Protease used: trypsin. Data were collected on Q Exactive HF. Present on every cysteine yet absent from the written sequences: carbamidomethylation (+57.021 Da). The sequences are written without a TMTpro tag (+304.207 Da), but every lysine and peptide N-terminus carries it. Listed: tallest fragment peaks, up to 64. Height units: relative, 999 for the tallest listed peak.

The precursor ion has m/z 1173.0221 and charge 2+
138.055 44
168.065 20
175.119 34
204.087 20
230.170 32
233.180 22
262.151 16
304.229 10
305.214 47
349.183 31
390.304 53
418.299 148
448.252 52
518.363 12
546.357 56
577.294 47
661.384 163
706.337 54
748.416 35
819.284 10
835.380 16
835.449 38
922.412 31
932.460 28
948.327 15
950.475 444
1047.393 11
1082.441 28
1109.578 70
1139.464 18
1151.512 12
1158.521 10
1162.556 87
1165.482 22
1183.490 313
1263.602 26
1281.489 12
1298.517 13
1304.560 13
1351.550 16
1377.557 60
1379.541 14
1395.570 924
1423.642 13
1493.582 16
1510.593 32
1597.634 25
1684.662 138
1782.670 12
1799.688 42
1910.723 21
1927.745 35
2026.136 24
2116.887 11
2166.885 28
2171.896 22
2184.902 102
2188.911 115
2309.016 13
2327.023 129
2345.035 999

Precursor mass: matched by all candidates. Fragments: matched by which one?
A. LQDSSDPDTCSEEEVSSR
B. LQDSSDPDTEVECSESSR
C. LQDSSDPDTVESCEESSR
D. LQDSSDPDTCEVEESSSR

Choice A, LQDSSDPDTCSEEEVSSR.

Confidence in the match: 99%
What each peak is: y1 at 175.119, y2 at 262.151, cleaved tag at 305.214, y3 at 349.183, a1 at 390.304, b1 at 418.299, y4 at 448.252, a2 at 518.363, b2 at 546.357, y5 at 577.294, b3 at 661.384, y6 at 706.337, b4 at 748.416, y7 at 835.380, b5 at 835.449, y8 at 922.412, b6-H2O at 932.460, b6 at 950.475, y9 at 1082.441, b8 at 1162.556, y10-H2O at 1165.482, y10 at 1183.490, b9 at 1263.602, y11-NH3 at 1281.489, y11 at 1298.517, y12-H2O at 1377.557, y12 at 1395.570, b10 at 1423.642, y13-NH3 at 1493.582, y13 at 1510.593, y14 at 1597.634, y15 at 1684.662, y16-NH3 at 1782.670, y16 at 1799.688, y17-NH3 at 1910.723, y17 at 1927.745, parent at 2345.035